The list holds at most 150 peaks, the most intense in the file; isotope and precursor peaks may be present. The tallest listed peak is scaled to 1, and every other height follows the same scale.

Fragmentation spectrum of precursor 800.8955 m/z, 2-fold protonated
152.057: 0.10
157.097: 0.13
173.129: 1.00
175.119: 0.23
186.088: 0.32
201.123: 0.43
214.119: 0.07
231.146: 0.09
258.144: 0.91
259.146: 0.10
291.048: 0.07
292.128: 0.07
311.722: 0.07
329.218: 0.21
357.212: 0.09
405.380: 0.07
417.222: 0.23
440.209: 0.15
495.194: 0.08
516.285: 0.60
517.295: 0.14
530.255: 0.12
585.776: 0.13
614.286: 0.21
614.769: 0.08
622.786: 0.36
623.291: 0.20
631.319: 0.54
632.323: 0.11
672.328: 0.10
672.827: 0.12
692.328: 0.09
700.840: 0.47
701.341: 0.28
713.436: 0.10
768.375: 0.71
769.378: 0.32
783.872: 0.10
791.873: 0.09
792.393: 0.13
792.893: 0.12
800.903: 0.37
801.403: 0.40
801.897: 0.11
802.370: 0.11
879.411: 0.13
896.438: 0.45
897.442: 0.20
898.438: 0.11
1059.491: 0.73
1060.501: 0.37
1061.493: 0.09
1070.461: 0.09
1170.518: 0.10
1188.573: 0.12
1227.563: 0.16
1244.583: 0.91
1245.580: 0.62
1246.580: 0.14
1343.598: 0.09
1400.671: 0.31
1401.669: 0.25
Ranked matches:
#1 SIGVGQYQHDVNQR - 0.99
Mods: none | Share of listed intensity explained: 85% | Order not shown by the fragments: S1-I2, G5-Q6, N12-Q13
What each peak is:
- 157.097: int GV
- 173.129: a2
- 175.119: y1
- 186.088: int GQ
- 201.123: b2
- 214.119: int VN
- 258.144: b3
- 259.146: b3 isotope
- 292.128: int QY
- 329.218: a4
- 357.212: b4
- 417.222: y3
- 440.209: y7-NH3^2+
- 516.285: y4
- 530.255: y8^2+
- 585.776: y9-NH3^2+
- 614.286: y5-NH3
- 622.786: y10^2+
- 623.291: y10^2+ isotope
- 631.319: y5
- 632.323: y5 isotope
- 672.328: y11^2+
- 672.827: y11^2+ isotope
- 692.328: y12-NH3^2+
- 700.840: y12^2+
- 701.341: y12^2+ isotope
- 768.375: y6
- 769.378: y6 isotope
- 792.393: parent-NH3^2+
- 792.893: parent-NH3^2+ isotope
- 879.411: y7-NH3
- 896.438: y7
- 897.442: y7 isotope
- 898.438: y7 2nd isotope
- 1059.491: y8
- 1060.501: y8 isotope
- 1170.518: y9-NH3
- 1227.563: y10-NH3
- 1244.583: y10
- 1245.580: y10 isotope
- 1246.580: y10 2nd isotope
- 1400.671: y12
- 1401.669: y12 isotope

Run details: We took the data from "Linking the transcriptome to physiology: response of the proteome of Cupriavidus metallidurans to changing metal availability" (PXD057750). Sample from Cupriavidus metallidurans CH34. Ultrasonication, ultracentrifugation into soluble and membrane fractions, SP3 digestion with trypsin/Lys-C, C18 cleanup; 180 min nanoLC gradient, Orbitrap Exploris 480 with FAIMS, label-free. Conditions of this sample: medium: Tris-buffered mineral salt medium with sodium gluconate. Digestion was done with trypsin. Run on Orbitrap Exploris 480, fragmented with HCD.